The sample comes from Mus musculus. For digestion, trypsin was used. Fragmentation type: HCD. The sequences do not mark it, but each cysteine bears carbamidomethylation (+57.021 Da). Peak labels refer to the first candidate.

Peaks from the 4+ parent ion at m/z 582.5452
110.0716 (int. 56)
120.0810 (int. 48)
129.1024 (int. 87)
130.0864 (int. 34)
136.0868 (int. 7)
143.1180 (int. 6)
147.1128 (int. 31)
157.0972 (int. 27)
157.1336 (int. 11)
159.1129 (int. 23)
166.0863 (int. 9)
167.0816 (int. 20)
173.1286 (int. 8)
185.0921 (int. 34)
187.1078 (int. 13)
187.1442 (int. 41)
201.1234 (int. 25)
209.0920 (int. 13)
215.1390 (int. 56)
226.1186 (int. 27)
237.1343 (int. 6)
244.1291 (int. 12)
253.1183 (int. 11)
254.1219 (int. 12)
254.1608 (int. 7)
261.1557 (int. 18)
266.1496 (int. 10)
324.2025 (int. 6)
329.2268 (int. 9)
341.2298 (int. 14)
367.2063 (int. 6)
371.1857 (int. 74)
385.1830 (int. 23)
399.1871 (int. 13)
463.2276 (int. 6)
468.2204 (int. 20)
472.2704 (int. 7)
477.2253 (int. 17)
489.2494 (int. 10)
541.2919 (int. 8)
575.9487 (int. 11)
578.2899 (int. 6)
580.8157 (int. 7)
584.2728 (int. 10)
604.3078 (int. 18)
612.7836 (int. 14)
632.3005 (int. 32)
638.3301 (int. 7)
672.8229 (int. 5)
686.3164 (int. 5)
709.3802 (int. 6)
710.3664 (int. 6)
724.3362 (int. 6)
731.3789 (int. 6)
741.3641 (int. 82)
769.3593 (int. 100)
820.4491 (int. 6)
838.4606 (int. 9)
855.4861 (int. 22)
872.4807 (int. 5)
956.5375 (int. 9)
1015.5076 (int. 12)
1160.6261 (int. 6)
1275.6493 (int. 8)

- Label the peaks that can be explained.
  - 110.0716: Imm-H
- 120.0810: Imm-F
- 129.1024: y1-H2O
- 130.0864: y1-NH3
- 147.1128: y1
- 157.0972: internal PS-CO
- 157.1336: a2
- 159.1129: internal SV-CO
- 167.0816: internal PS-H2O
- 185.0921: internal PS
- 187.1078: internal SV
- 244.1291: y2-NH3
- 254.1608: internal PR
- 261.1557: y2
- 324.2025: b3-NH3
- 341.2298: b3
- 385.1830: b6++
- 399.1871: internal PSVD
- 468.2204: b8-H2O++
- 472.2704: b4
- 477.2253: b8++
- 489.2494: y4
- 575.9487: b15+++
- 578.2899: prec-NH3++++
- 580.8157: y10++
- 584.2728: b10++
- 604.3078: a5
- 612.7836: b11++
- 632.3005: b5
- 638.3301: y11++
- 686.3164: b12++
- 709.3802: internal PRLPMN
- 731.3789: y13++
- 741.3641: a6
- 769.3593: b6
- 838.4606: y7-NH3
- 855.4861: y7
- 956.5375: y8
- 1160.6261: y10
- 1275.6493: y11

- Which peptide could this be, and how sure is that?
  1. ALRMCHPSVDGFTPRLPMNK (confidence 0.99)

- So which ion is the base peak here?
  The peak at m/z 769.3593 belongs to b6, i.e. the first 6 residues (ALRMCH), charge 1+.

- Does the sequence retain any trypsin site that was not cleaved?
  2 in total, after R3 and R15.

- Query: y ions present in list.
  y1, y2, y4, y7, y8, y10, y11 and y13.

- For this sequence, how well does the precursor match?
  m/z (calc) = 582.5447; error = +0.9 ppm.